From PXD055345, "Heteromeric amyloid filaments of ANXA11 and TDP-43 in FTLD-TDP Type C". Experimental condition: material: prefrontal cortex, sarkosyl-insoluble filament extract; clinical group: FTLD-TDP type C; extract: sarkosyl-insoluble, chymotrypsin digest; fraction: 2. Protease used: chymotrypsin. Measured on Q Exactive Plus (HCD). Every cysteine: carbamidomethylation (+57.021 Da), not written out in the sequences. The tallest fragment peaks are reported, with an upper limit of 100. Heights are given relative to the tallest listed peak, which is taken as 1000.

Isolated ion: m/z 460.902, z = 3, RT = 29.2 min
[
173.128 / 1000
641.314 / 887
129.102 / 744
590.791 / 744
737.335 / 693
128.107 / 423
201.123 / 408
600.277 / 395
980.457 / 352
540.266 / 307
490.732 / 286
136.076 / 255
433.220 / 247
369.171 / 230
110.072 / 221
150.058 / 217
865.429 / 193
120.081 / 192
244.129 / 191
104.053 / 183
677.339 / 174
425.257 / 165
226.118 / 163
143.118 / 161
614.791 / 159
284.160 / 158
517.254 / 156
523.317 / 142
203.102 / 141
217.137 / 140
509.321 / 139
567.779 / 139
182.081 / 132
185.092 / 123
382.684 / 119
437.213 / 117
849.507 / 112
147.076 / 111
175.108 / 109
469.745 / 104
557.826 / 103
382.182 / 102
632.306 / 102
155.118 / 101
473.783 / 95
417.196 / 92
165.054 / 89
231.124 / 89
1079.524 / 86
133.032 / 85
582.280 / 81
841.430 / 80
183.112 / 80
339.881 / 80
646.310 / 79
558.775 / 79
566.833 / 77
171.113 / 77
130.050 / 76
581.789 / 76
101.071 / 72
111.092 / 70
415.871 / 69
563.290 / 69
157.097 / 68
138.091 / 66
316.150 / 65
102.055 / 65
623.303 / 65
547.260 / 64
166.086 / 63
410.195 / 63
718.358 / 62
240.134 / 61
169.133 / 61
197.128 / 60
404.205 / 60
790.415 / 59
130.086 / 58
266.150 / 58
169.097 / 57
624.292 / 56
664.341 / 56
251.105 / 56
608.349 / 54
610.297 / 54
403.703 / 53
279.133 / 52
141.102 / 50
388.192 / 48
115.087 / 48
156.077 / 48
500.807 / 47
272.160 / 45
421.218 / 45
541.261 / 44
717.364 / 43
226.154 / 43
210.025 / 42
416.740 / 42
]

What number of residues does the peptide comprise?
The peptide has 11 residues.

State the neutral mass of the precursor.
1379.684 Da; that is (m/z − 1.00728) times 3.

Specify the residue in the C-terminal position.
F, that is, phenylalanine.

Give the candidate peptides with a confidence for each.
- VTTVDKHYRDF, secure

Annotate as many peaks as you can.
* 166.09 = y1
* 437.21 = y3
* 600.28 = y4
* 737.34 = y5
* 369.17 = y5++
* 865.43 = y6
* 433.22 = y6++
* 980.46 = y7
* 490.73 = y7++
* 1079.52 = y8
* 540.27 = y8++
* 590.79 = y9++
* 641.31 = y10++
* 201.12 = b2
* 581.79 = y9-H2O++
* 582.28 = y9-NH3++
* 632.31 = y10-H2O++
* 183.11 = b2-H2O
* 284.16 = b3-H2O
* 173.13 = a2
* 175.11 = internal-TT-CO
* 185.09 = internal-TT-H2O
* 203.10 = internal-TT
* 244.13 = internal-DK
* 316.15 = internal-TVD
* 417.20 = internal-TTVD
* 110.07 = imm H
* 120.08 = imm F
* 136.08 = imm Y

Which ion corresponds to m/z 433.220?
It is y6++ at m/z 433.220: the last 6 residues (KHYRDF), charge 2+.

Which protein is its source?
Kalirin (KALRN, O60229), residues 1213 to 1223.

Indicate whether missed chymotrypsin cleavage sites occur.
Yes, 1; the enzyme did not cut after Y8.